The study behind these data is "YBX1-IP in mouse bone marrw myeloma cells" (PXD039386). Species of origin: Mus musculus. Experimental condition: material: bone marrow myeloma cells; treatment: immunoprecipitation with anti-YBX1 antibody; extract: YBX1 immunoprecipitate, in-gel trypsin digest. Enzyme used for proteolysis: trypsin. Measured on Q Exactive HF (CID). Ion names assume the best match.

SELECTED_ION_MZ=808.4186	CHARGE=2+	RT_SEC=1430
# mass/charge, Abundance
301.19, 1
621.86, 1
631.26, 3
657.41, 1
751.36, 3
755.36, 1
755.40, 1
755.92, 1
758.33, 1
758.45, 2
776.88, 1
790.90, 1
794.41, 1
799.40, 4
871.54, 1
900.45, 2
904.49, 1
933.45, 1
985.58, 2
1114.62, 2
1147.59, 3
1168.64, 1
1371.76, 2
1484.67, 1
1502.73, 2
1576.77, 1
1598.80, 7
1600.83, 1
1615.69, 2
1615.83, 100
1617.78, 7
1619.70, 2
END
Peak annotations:
  1615.83 precursor
  799.40 precursor-H2O^2+
  631.26 b5
  1371.76 y11
  985.58 y8
  1114.62 y9
  758.45 y6
  871.54 y7
  621.86 y10^2+
  657.41 y5
Shortlist:
  DEEKENLTQQLLR	probable, 90%
Modified residues: none; Chemical formula: C67H114N20O26; Explained intensity: 73%; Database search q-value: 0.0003; Protein: Pleckstrin homology-like domain family B member 2 (Phldb2, Q8K1N2); Organism: Mus musculus; Cleavage: one end was not made by the enzyme